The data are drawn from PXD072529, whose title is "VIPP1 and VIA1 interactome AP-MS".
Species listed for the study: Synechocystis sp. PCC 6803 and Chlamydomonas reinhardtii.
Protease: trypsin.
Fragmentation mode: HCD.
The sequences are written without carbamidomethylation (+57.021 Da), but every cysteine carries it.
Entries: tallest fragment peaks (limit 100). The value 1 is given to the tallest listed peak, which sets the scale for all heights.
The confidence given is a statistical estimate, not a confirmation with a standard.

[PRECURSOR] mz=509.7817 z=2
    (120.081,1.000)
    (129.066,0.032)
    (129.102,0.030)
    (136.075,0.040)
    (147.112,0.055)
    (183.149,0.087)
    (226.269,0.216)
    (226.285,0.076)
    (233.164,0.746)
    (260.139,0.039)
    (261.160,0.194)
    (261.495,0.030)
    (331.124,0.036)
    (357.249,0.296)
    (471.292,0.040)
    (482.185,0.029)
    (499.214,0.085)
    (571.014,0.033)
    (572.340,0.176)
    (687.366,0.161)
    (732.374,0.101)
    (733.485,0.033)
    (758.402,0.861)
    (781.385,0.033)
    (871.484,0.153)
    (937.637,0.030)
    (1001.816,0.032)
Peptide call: FLADTNPIK (99%)
Mods: none; Error: -0.6 ppm; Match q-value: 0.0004; Protein match: Aspartate aminotransferase (CHLRE_06g257950v5, A0A2K3DMH6); Taxon: Chlamydomonas reinhardtii; Precursor neutral mass: 1017.549 Da; Order taken from the database: P7-I8
Ions assigned: 120.081 F immonium | 129.102 y1-H2O | 147.112 y1 | 233.164 a2 | 261.160 b2 | 331.124 internal DTN | 357.249 y3 | 471.292 y4 | 572.340 y5 | 687.366 y6 | 758.402 y7 | 871.484 y8